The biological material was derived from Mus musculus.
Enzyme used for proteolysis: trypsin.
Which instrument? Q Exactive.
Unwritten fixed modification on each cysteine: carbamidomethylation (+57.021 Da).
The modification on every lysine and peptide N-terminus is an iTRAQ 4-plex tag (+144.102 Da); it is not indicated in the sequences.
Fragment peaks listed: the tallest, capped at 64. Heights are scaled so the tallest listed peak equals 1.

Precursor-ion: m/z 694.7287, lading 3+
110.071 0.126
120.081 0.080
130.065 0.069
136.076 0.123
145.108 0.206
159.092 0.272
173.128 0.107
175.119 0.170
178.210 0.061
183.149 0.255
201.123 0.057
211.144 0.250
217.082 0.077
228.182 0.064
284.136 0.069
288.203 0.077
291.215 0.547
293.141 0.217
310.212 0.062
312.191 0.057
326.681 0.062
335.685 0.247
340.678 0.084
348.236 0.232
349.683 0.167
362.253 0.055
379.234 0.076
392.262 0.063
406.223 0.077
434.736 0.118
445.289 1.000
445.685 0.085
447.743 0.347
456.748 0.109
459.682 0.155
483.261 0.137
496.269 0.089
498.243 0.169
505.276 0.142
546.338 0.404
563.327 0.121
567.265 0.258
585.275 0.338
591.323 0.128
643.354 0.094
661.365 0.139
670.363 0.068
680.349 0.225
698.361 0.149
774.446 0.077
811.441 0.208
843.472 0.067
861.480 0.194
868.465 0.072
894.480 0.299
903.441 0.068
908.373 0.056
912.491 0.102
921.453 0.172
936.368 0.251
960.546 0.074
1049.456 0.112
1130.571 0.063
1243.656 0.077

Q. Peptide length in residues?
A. Residues: 17.

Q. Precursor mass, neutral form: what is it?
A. 2081.164 Da. Working: subtract the proton mass 1.00728 from the m/z, then multiply by 3.

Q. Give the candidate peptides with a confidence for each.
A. ESHSILTPLVSLDTPGK
Assignment confidence: near certain, 99%
Not ruled out: none

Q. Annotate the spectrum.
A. 291.215 is y1 | 348.236 is y2 | 445.289 is y3 | 546.338 is y4 | 661.365 is y5 | 774.446 is y6 | 861.480 is y7 | 960.546 is y8 | 498.243 is b3 | 585.275 is b4 | 293.141 is b4++ | 698.361 is b5 | 349.683 is b5++ | 811.441 is b6 | 406.223 is b6++ | 912.491 is b7 | 456.748 is b7++ | 505.276 is b8++ | 643.354 is y5-H2O | 843.472 is y7-H2O | 567.265 is b4-H2O | 284.136 is b4-H2O++ | 680.349 is b5-H2O | 340.678 is b5-H2O++ | 894.480 is b7-H2O | 447.743 is b7-H2O++ | 496.269 is b8-H2O++ | 670.363 is a5 | 173.128 is internal SI-CO | 183.149 is internal PL-CO | 201.123 is internal SI | 211.144 is internal PL | 217.082 is internal DT | 310.212 is internal PLV | 312.191 is internal LTP | 110.071 is imm(H) | 145.108 is whole tag